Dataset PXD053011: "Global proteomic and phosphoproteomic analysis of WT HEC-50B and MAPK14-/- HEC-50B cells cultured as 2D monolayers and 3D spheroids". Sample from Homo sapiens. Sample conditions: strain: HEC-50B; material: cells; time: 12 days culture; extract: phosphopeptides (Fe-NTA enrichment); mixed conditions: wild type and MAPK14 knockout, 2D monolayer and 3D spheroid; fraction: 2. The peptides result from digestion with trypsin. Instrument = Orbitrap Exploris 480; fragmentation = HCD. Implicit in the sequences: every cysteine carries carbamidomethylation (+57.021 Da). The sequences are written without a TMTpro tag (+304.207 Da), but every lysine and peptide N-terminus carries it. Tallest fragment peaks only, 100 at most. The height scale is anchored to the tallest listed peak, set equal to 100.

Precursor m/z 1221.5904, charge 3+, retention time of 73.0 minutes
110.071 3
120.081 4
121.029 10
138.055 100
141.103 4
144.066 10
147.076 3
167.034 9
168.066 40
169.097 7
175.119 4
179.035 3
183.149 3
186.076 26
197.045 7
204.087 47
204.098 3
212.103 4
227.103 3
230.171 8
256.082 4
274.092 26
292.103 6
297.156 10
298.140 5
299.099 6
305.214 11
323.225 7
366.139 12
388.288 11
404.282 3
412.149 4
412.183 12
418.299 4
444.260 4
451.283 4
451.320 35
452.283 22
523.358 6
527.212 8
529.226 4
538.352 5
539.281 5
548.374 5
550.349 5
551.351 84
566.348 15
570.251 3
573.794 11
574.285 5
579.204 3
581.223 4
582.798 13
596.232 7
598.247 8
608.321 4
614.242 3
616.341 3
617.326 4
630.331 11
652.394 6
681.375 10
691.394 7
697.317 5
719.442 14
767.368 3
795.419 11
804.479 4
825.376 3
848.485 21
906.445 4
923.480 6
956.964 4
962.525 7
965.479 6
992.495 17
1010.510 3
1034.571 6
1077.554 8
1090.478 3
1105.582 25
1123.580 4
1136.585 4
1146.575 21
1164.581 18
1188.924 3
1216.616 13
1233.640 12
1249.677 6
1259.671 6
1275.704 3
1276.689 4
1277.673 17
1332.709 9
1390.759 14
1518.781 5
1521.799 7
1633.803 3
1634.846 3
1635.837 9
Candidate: FVPAENDSILMNPAQDGEVQLS[+79.9663]QNDDK
Reliability: 0.99
PTMs: phosphorylation on S22
Calculated mass: 3661.7468 Da
Error: +0.7 ppm
Matched intensity: 49%
Cleavages seen: 17 of 26
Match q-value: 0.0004
From protein: TP53-binding protein 1 (TP53BP1, Q12888)
Position in protein: 559-585
Organism: Homo sapiens
Observed mass: 3661.749 Da
Residues whose order the peaks leave open: P3-A4, P13-L21
Identified fragments: imm. F (120.08); internal PA-CO (141.10); internal PA (169.10); internal NP (212.10); internal PAQ (297.16); internal PAE (298.14); whole tag (305.21); internal PAEN (412.18); y1 (451.32); b1 (452.28); a2 (523.36); internal PAEND (527.21); b2 (551.35); y2 (566.35); internal PAQDGE (598.25); internal PAENDS (614.24); y8-H3PO4^2 (617.33); y3 (681.38); b4 (719.44); y4 (795.42); b5 (848.49); y5-NH3 (906.45); y5 (923.48); b6 (962.53); y15-H3PO4^2 (965.48); y6-H3PO4 (992.50); b7 (1077.55); y6 (1090.48); y7-H3PO4 (1105.58); a8 (1136.59); b8-H2O (1146.58); b8 (1164.58); parent-H3PO4^3 (1188.92); y8-H3PO4 (1233.64); a9 (1249.68); b9-H2O (1259.67); b9 (1277.67); y9-H3PO4 (1332.71); b10 (1390.76); y11-H3PO4 (1518.78); b11 (1521.80); y12-H3PO4 (1633.80); b12 (1635.84)